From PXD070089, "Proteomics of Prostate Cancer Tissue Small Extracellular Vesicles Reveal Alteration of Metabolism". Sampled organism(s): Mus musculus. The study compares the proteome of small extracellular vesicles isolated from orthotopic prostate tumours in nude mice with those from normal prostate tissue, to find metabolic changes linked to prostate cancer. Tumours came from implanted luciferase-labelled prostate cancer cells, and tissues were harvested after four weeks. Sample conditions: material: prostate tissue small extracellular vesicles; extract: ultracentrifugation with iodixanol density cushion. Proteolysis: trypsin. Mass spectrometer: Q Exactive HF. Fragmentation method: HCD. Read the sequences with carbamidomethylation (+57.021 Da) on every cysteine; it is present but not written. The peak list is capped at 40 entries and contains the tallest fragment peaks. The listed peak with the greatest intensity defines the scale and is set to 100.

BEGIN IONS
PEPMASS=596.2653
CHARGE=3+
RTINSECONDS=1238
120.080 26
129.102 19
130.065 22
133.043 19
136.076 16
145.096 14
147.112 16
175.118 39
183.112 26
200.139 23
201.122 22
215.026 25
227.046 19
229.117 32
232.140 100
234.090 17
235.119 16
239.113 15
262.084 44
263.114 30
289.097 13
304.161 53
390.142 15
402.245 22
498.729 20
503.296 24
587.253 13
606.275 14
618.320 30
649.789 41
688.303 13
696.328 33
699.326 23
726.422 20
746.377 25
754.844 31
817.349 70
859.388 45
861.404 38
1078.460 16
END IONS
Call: TCQVSGASHYTTFDGR
Confidence: 99%
Close rivals: none found
Theoretical neutral mass: 1785.7740 Da
Explained intensity: 45%
Bond coverage: 9 of 15
Protein's organism: Mus musculus
Order taken from the database: T1-C2, G6-S8, T11-D14
Marked peaks: 175.12 -> y1 | 232.14 -> y2 | 696.33 -> y6 | 859.39 -> y7 | 498.73 -> y8++ | 606.28 -> y11++ | 649.79 -> y12++ | 699.33 -> y13++ | 262.08 -> b2 | 390.14 -> b3 | 754.84 -> y14-NH3++ | 234.09 -> a2 | 289.10 -> int. CQ | 120.08 -> immonium F | 133.04 -> immonium C(cam) | 136.08 -> immonium Y